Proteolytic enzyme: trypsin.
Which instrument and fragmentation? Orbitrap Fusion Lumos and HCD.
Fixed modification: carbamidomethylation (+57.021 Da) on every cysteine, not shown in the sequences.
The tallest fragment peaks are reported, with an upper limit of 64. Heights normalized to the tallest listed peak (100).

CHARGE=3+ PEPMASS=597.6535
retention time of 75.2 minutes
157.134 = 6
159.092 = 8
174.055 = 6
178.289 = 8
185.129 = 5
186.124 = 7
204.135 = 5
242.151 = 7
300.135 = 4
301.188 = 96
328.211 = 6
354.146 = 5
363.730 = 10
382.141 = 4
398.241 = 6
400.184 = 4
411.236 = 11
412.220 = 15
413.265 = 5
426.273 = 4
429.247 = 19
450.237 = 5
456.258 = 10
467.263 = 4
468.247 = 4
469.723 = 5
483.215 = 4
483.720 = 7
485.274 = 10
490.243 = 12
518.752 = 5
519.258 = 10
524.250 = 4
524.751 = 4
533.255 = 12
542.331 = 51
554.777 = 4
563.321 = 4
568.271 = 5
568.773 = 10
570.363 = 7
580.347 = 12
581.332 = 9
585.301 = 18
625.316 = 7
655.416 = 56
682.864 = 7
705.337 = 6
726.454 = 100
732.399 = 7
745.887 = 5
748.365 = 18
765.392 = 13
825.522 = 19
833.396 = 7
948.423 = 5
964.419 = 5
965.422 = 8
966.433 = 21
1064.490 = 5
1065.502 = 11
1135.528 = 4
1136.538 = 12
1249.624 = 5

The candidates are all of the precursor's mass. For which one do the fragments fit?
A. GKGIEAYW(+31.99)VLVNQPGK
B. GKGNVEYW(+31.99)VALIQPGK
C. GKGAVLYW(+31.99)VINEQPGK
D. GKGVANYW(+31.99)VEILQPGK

(B)
Per candidate, the matched b and y ions number 7 for A, 23 for B, 5 for C and 12 for D.

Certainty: 0.90
Fragment matches: 157.13 int AL-CO, 159.09 immonium W, 185.13 int AL, 186.12 b2, 204.14 y2, 242.15 int IQ, 301.19 y3, 328.21 y6 2+, 354.15 int YW(+31.99)-CO, 363.73 y7 2+, 382.14 int YW(+31.99), 400.18 int GNVE, 411.24 y4-H2O, 412.22 y4-NH3, 413.27 y8 2+, 426.27 int ALIQ, 429.25 y4, 456.26 b5, 483.72 b8 2+, 524.25 b9-H2O 2+, 524.75 b9-H2O 2+ isotope, 533.26 b9 2+, 542.33 y5, 568.27 b6-NH3, 568.77 b10 2+, 585.30 b6, 625.32 b11 2+, 655.42 y6, 726.45 y7, 745.89 b13 2+, 748.37 b7, 825.52 y8, 948.42 b8-H2O, 966.43 b8, 1065.50 b9, 1136.54 b10, 1249.62 b11